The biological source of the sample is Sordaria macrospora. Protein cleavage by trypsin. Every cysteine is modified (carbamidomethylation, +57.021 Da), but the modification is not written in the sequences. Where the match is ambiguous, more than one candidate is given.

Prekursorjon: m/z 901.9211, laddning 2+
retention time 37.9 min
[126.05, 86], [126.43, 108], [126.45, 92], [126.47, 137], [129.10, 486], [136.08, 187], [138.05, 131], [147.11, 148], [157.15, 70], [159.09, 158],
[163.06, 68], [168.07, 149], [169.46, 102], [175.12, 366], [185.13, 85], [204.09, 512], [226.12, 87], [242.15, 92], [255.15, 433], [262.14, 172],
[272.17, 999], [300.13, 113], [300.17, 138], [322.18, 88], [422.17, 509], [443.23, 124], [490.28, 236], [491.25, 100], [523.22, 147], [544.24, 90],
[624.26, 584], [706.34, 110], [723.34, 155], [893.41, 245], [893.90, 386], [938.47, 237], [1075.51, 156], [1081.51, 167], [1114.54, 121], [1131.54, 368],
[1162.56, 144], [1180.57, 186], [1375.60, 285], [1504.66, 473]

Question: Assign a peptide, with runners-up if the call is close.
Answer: WLEDQGHTLVTTCDK, 99%

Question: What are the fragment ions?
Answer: 129.10 -> y1-18 | 147.11 -> y1 | 159.09 -> Imm-W | 262.14 -> y2 | 272.17 -> a2 | 300.17 -> b2 | 422.17 -> y3 | 523.22 -> y4 | 544.24 -> b4 | 624.26 -> y5 | 723.34 -> y6 | 893.41 -> parent-17^2 | 1131.54 -> y10 | 1162.56 -> b10-17